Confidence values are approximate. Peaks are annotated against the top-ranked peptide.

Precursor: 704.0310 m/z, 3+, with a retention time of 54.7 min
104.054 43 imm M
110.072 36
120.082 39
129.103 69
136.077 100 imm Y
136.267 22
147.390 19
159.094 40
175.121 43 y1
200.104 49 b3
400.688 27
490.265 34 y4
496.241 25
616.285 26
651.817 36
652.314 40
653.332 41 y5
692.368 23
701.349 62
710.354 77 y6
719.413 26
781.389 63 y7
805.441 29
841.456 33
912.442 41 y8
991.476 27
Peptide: GAALGDSLASLLEMAGYEVSR
ID confidence: probable, 90%
Theoretical neutral mass: 2109.0412 Da | Error: +14.2 ppm | Intensity explained: 46% | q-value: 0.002 | Source protein: Arginine--tRNA ligase (argS, A0A8S0W6D8) | Taxon: Acididesulfobacillus acetoxydans | Observed mass: 2109.071 Da | Stretches of unproven order: G1-A3, L4-E13, E18-S20

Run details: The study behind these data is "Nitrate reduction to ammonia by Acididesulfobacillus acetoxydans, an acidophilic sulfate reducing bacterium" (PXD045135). The sample was obtained from Acididesulfobacillus acetoxydans. The sample: strain: DSM 29876; material: cells; medium: anoxic basal medium with glycerol and yeast extract; time: mid-exponential phase; treatment: nitrate as electron acceptor (20 mM nitrate). The protease here was trypsin. Precursors were fragmented using HCD; instrument: Orbitrap Exploris 480.